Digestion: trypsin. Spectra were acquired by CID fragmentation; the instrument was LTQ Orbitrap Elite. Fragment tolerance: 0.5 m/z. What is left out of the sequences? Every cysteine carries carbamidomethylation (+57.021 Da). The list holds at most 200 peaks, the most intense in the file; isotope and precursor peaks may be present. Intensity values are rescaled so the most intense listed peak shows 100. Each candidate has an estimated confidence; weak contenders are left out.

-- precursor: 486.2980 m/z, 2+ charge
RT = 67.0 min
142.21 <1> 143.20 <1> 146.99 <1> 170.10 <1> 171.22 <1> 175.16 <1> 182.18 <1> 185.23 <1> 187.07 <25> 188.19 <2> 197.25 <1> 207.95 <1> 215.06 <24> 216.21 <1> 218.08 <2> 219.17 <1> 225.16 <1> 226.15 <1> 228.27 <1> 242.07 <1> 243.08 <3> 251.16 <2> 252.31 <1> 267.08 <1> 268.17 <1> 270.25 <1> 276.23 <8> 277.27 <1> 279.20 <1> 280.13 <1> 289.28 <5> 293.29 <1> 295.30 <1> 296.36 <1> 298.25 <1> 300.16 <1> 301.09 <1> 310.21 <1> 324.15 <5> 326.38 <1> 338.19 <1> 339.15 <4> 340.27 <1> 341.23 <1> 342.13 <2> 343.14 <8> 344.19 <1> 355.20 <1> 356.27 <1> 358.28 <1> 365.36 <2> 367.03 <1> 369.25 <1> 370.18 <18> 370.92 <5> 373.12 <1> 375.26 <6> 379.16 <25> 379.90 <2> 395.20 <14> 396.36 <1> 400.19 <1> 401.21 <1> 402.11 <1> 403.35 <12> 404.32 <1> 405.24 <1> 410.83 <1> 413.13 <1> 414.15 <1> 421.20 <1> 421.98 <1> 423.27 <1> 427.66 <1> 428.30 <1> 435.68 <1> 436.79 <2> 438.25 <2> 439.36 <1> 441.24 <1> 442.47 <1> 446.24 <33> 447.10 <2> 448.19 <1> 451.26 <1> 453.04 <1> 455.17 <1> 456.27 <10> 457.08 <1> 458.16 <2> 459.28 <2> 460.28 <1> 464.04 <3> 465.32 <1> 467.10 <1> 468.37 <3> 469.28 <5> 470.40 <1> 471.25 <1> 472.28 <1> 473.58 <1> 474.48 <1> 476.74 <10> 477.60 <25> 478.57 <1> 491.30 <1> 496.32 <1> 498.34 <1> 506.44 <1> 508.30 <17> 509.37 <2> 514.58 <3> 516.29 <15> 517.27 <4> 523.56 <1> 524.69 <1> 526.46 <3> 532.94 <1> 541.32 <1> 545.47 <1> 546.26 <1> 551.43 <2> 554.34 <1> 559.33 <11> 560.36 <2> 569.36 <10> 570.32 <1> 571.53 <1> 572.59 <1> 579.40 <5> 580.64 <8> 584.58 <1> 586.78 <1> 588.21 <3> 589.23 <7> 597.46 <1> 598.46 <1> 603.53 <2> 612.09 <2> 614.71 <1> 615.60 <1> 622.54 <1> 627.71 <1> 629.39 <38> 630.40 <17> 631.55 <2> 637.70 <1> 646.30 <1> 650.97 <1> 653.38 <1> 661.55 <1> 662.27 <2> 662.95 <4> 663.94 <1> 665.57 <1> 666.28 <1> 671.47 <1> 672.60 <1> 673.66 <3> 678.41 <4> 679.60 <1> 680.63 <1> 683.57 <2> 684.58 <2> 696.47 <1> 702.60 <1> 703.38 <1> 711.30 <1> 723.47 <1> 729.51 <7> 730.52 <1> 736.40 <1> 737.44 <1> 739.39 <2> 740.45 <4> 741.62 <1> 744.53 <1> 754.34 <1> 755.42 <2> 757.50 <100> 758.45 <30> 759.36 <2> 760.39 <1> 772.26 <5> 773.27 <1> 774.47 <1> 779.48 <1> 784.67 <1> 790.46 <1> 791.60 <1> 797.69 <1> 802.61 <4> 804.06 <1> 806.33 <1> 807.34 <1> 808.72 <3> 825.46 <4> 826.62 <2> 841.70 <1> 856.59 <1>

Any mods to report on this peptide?
Nope.

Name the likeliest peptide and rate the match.
TLQLLNAAK, 0.98

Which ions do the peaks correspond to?
187.07 a2; 215.06 b2; 289.28 y3; 343.14 b3; 379.16 y7^2; 403.35 y4; 404.32 y4 M+1; 438.25 b4-18; 456.27 b4; 457.08 b4 M+1; 477.60 precursor-18^2; 516.29 y5; 517.27 y5 M+1; 569.36 b5; 570.32 b5 M+1; 629.39 y6; 630.40 y6 M+1; 740.45 y7-17; 741.62 y7-17 M+1; 757.50 y7; 758.45 y7 M+1; 825.46 b8; 826.62 b8 M+1

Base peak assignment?
m/z 757.50, ion y7, the last 7 residues (QLLNAAK), charge 1+.

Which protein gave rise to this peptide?
Enoyl-CoA hydratase (HNR31_000487, A0A7V9Z4D7), residues 207 to 215.

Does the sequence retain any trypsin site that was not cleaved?
No missed sites.